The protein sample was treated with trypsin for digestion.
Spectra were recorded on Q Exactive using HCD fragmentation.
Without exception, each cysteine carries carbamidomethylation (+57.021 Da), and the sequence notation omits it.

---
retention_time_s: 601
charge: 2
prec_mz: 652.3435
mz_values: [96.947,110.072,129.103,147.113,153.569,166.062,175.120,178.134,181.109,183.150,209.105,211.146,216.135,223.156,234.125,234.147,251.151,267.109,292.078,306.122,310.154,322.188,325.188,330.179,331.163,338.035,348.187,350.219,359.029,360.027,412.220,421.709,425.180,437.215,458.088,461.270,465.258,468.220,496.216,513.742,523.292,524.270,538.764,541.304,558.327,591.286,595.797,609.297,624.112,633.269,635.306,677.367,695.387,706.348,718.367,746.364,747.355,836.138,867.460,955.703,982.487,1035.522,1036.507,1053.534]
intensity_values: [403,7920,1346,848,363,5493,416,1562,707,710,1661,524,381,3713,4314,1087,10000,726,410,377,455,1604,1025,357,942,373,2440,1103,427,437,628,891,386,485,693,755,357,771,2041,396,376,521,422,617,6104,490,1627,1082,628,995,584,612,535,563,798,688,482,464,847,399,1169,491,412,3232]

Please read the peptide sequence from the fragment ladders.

Neutral mass 1302.672 Da (precursor m/z 652.3435, 2+).

We read the y series from the C-terminus, starting from water plus a proton (19.018):
y1 147.113: +128.095 = K
y2 234.147: +87.034 = S
y3 348.187: +114.040 = N
y4 461.270: +113.083 = L/I
y5 558.327: +97.057 = P
y6 695.387: +137.060 = H
y8 867.460: +172.073 = maybe A + T; order not shown
y9 982.487: +115.027 = D
y10 1053.534: +71.047 = A
Difference between MH+ and the last y ion: 250.15 = maybe H + L/I; order not shown

b ions read from the N-terminal end; the starting point is a proton (1.007):
b2 251.151: +250.144 = maybe H + L/I; order not shown
b3 322.188: +71.037 = A
b4 437.215: +115.027 = D
b6 609.297: +172.082 = maybe A + T; order not shown
b7 746.364: +137.067 = H

From these steps alone: <250.144>AD<172.082>HPLNSK. L is written for L/I.

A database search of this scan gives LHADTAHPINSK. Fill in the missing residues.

250.144: LH, 250.143 by calculation
172.082: TA, 172.085 by calculation
Calculated mass 1302.668 Da; observed 1302.672 Da.

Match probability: 0.99
Interpreted peaks:
| m/z | ion |
|---|---|
| 251.151 | b2 |
| 110.072 | imm H |
| 558.327 | y5 |
| 223.156 | a2 |
| 1053.534 | y10 |
| 348.187 | y3 |
| 209.105 | int(HA) |
| 595.797 | y11^2 |
| 322.188 | b3 |
| 129.103 | y1-H2O |
| 982.487 | y9 |
| 234.147 | y2 |
| 609.297 | b6 |
| 325.188 | int(PIN) |
| 331.163 | y3-NH3 |
| 147.113 | y1 |
| 867.460 | y8 |
| 718.367 | a7 |
| 461.270 | y4 |
| 183.150 | int(PI-CO) |
| 181.109 | int(HA-CO) |
| 746.364 | b7 |
| 412.220 | int(PINS) |
| 541.304 | y5-NH3 |
| 677.367 | y6-H2O |
| 695.387 | y6 |
| 211.146 | int(PI) |
| 1035.522 | y10-H2O |
| 591.286 | b6-H2O |
| 437.215 | b4 |
| 310.154 | int(TAH) |
| 1036.507 | y10-NH3 |
| 425.180 | int(HADT) |
| 216.135 | y2-H2O |
| 330.179 | y3-H2O |